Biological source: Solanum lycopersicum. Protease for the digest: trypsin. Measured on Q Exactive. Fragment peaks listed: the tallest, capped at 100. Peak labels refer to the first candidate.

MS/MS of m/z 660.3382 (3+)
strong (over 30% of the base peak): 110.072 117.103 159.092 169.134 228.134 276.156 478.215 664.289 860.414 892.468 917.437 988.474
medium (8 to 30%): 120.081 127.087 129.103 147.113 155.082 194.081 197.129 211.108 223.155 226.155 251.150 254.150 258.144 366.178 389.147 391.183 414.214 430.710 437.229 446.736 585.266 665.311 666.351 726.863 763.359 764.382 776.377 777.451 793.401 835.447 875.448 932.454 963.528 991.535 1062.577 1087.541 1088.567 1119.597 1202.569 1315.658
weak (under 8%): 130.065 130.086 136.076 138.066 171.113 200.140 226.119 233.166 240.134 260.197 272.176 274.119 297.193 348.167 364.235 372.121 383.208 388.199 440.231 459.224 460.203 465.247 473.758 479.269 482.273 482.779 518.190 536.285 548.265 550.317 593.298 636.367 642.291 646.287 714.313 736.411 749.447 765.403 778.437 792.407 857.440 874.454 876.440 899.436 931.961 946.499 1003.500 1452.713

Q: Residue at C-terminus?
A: K (lysine).

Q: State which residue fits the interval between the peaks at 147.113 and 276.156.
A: The peaks are 129.043 apart, matching glutamate (E) with residue mass 129.043.

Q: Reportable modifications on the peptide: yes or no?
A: Modifications to report: none.

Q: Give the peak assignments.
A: y5 = 664.289, b7 = 892.468, y8 = 917.437, b2 = 228.134, y4 = 478.215, y2 = 276.156, y9 = 988.474, immonium H = 110.072, y7 = 860.414, immonium W = 159.092, PV-28 internal = 169.134, b2-17 = 211.108, y2-18 = 258.144, y6 = 763.359, LH internal = 251.150, GP internal = 155.082, WLH internal = 437.229, HLD internal = 366.178, y11 = 1202.569, b8 = 991.535, y7(2+) = 430.710, y1-18 = 129.103, b7(2+) = 446.736, y13(2+) = 726.863, b10 = 1119.597, y1 = 147.113, PV internal = 197.129, GP-28 internal = 127.087, y12 = 1315.658, y3 = 391.183, y10 = 1087.541, PVWSD internal = 585.266, b3 = 414.214, LH-28 internal = 223.155, b9 = 1062.577, y16-17(2+) 13C = 932.454, b7-17 = 875.448, WSD internal = 389.147, GPV internal = 254.150, y1-17 = 130.086, HLDV internal = 465.247, WSDE internal = 518.190, y5-18 = 646.287, a2 = 200.140, PVW internal = 383.208, y15(2+) = 876.440, PVWSDE internal = 714.313, AGP internal = 226.119, y16-17(2+) = 931.961, y4-18 = 460.203, GPVW internal = 440.231, WS internal = 274.119, y8-18 = 899.436, y13 = 1452.713, VA internal = 171.113, LHL internal = 364.235, WLHL internal = 550.317, y8(2+) = 459.224, b7-18 = 874.454

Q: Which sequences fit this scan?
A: VQWLHLDVAGPVWSDEK - 0.99

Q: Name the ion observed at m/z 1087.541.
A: m/z 1087.541 is identified as y10, representing the last 10 residues (VAGPVWSDEK), charge 1+.

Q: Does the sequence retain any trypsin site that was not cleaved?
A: No, none.